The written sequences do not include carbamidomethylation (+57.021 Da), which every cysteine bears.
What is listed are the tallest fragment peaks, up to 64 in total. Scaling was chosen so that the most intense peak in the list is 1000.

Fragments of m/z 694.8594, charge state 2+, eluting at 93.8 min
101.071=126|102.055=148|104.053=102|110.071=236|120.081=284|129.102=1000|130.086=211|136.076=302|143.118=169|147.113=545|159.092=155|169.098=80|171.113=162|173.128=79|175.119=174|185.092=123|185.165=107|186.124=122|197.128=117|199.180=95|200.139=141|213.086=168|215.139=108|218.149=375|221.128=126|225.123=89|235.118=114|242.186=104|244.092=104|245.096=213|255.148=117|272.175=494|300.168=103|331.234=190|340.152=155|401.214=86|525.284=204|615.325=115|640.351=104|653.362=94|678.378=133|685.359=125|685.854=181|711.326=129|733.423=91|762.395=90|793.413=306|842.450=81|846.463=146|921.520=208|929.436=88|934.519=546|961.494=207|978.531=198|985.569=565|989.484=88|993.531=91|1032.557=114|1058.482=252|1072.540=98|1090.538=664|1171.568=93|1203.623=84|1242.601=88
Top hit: (-17.03)-QLDAGKDFAELAK, 0.99
Share of listed intensity explained: 47%; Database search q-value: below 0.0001
Fragment ions:
129.102,y1-H2O
147.113,y1
218.149,y2
793.413,y7
120.081,F immonium
1058.482,b10
130.086,y1-NH3
921.520,y8
961.494,y9-NH3
525.284,y10++
978.531,y9
331.234,y3
685.854,precursor-H2O++
340.152,b3
102.055,E immonium
200.139,y2-H2O
678.378,y6
711.326,b7
101.071,Q immonium
197.128,a2
1032.557,y10-NH3
244.092,int. DAG
1171.568,b11
225.123,b2
929.436,b9
1242.601,b12

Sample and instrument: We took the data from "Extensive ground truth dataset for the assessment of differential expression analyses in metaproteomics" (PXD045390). Protease used: trypsin. Fragment spectra were generated by HCD and measured on Orbitrap Exploris 480.